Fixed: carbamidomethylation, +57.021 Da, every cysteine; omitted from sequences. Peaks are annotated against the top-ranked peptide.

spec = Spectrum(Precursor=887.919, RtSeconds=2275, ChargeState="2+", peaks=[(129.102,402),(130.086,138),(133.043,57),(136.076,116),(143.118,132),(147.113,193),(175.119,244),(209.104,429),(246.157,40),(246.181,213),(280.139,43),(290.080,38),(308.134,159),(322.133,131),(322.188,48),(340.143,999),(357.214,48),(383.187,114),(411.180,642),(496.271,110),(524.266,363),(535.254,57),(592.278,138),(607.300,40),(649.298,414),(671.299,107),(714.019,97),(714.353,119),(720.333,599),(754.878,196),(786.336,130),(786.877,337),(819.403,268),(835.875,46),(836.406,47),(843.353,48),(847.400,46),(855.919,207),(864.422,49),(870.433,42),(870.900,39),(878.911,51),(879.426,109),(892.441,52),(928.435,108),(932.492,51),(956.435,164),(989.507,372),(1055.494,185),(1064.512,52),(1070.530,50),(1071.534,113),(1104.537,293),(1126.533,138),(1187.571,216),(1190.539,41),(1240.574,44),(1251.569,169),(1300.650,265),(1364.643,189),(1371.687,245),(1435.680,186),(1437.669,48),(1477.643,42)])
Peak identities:
  147.113 y1
  246.181 y2
  535.254 y4
  592.278 y5
  649.298 y6
  720.333 y7
  819.403 y8
  932.492 y9
  989.507 y10
  1104.537 y11
  1251.569 y12
  1364.643 y13
  1435.680 y14
  786.877 y15(2+)
  340.143 b3
  411.180 b4
  524.266 b5
  671.299 b6
  786.336 b7
  843.353 b8
  956.435 b9
  1055.494 b10
  1126.533 b11
  1240.574 b13
  129.102 y1-H2O
  130.086 y1-NH3
  357.214 y3-H2O
  1187.571 y12-CH4SO
  1300.650 y13-CH4SO
  1371.687 y14-CH4SO
  754.878 y15-CH4SO(2+)
  322.133 b3-H2O
  607.300 b6-CH4SO
  383.187 a4
  496.271 a5
  928.435 a9
  855.919 prec-CH4SO(2+)
  878.911 prec-H2O(2+)
  209.104 int. AH
  280.139 int. AHA
  290.080 int. CE
  322.188 int. HAL
  133.043 C(cam) immonium
Peptide call: MAHALM[Oxidation]DGLVAGGCEVK
Confidence: firm, 99%
Other possibilities: none
Mods: oxidation on M6
Formula: C73H123N21O24S3
Explained intensity: 85%
Bond coverage: 14 of 16
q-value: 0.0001

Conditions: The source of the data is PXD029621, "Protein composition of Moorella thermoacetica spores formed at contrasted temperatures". The sample comes from Moorella thermoacetica ATCC 39073. Protein cleavage by trypsin. The spectra come from Exactive Plus, and fragmentation was by HCD.